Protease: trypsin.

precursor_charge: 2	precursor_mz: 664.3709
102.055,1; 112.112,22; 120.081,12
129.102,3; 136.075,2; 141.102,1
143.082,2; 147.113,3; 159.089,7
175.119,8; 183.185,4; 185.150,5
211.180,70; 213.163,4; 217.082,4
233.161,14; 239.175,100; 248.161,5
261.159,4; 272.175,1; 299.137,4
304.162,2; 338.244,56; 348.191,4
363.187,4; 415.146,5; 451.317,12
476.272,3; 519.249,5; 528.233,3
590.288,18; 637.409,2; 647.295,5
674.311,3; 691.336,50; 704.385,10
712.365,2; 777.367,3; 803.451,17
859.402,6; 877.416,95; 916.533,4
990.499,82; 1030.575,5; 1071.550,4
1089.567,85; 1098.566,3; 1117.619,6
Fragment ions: 102.06: E immonium; 175.12: y1; 211.18: a2; 239.18: b2; 304.16: y2; 338.24: b3; 519.25: y4; 590.29: y5; 637.41: b5; 674.31: y6-NH3; 691.34: y6; 859.40: y7-H2O; 877.42: y7; 990.50: y8; 1071.55: y9-H2O; 1089.57: y9
Likeliest peptide: [+26.0157]-VLVLWTANTER
Est. probability: 70%
Could also be: [+26.0157]-VIVLWTANTER, 15%
Mass alone cannot separate the I and L versions.